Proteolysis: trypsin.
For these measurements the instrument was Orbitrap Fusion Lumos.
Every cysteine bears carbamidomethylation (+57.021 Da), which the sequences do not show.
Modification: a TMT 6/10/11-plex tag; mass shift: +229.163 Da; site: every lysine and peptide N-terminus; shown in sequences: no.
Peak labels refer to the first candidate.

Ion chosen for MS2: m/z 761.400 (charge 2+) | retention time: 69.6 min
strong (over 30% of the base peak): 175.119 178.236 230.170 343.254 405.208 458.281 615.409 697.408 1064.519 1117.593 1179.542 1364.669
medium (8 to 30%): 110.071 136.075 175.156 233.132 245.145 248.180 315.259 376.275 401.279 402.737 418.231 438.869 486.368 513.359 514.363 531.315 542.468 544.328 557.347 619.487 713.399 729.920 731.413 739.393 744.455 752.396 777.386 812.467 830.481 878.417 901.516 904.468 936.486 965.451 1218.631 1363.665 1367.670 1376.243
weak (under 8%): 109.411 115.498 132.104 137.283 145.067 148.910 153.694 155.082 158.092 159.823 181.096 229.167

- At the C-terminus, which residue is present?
  The residue is arginine (R).

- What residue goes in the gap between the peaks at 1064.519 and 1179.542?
  A gap of 115.023 fits aspartate (D), residue mass 115.027.

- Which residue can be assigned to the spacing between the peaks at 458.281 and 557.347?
  For a gap of 99.066, the match is valine (V), with residue mass 99.068.

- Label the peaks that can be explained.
  175.119 is y1+ +R | 405.208 is y3+ +TE | 878.417 is y8+ | 965.451 is y9+ +S | 1064.519 is y10+ +V | 1179.542 is y11+ +D | 343.254 is b1+ +L | 458.281 is b2+ +D | 557.347 is b3+ +V | 731.413 is b5+ +SS | 830.481 is b6+ +V | 901.516 is b7+ +A | 1117.593 is b9+ +TD | 1218.631 is b10+ +T | 158.092 is y1-NH3+ | 713.399 is b5-H2O+ | 812.467 is b6-H2O+ | 315.259 is a1+ | 752.396 is parent-H2O++ | 230.170 is intact tag

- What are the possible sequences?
  LDVSSVATDTER [0.99]